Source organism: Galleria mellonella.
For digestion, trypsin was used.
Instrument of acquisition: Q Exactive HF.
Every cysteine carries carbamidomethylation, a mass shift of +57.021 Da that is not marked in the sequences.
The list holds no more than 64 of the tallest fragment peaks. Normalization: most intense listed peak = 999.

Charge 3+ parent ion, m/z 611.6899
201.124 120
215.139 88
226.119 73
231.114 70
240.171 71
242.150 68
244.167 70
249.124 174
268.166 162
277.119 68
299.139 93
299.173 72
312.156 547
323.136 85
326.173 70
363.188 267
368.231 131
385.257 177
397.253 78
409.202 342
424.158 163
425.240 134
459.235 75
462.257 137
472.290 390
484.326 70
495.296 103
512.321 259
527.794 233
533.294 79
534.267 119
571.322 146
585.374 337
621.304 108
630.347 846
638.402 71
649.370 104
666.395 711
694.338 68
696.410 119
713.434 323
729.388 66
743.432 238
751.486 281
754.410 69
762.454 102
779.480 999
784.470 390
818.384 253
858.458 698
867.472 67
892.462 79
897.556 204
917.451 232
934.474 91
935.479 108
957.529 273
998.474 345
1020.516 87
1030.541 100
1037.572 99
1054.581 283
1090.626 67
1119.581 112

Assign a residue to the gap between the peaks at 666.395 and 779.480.
A difference of 113.085 is observed; it matches leucine or isoleucine (L/I), residue mass 113.084.

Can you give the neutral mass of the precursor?
1832.048 Da. Working: subtract the proton mass 1.00728 from the m/z, then multiply by 3.

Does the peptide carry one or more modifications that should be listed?
No, nothing to report.

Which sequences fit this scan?
KGVNLPGIPVDLPAVSEK
Estimated probability: 99%

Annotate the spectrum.
268.166 (b_3-NH3+); 312.156 (PVD internal); 326.173 (DLP internal); 363.188 (y_3+); 425.240 (IPVD internal); 462.257 (y_4+); 484.326 (a_5+); 495.296 (b_5-NH3+); 512.321 (b_5+); 527.794 (y_10++); 533.294 (y_5+); 630.347 (y_6+); 638.402 (a_7+); 649.370 (b_7-NH3+); 666.395 (b_7+); 743.432 (y_7+); 751.486 (a_8+); 762.454 (b_8-NH3+); 779.480 (b_8+); 858.458 (y_8+); 957.529 (y_9+); 1054.581 (y_10+); 1090.626 (b_11+)